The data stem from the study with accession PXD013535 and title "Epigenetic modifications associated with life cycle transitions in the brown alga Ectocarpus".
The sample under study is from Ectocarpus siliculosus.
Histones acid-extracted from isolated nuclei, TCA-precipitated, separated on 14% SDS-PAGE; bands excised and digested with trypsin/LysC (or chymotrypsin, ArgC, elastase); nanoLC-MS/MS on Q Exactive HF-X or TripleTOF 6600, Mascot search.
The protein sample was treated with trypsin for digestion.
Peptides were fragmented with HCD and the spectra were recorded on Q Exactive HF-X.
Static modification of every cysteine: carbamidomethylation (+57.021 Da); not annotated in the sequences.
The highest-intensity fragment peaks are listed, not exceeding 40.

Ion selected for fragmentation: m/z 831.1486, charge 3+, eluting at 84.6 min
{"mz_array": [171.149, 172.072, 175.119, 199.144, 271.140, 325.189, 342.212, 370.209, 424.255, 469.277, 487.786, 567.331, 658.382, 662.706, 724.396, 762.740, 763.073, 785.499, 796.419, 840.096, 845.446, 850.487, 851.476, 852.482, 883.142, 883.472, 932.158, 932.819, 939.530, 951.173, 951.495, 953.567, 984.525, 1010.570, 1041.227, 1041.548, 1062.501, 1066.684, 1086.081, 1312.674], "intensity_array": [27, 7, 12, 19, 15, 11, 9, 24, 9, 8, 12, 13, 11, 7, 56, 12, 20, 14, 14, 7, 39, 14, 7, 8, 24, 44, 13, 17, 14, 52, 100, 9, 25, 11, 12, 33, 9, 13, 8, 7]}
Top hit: KVSPFLIPALISNTASGVVAIEHK
Estimated probability: 90%
Calculated monoisotopic mass: 2490.4210 Da; Explained intensity: 15%; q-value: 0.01; Protein match: Nodulation protein E (KAS, D8LRQ2); Taxon: Ectocarpus siliculosus; Measured neutral mass: 2490.424 Da; Order not fixed by the main ion series: K1-I7, P8-A9, S12-T14, G17-K24
Marked peaks:
- 785.499: b7
- 845.446: y17-NH3++
- 852.482: y8
- 939.530: y9
- 953.567: b9
- 1010.570: y10
- 1066.684: b10
- 1312.674: y13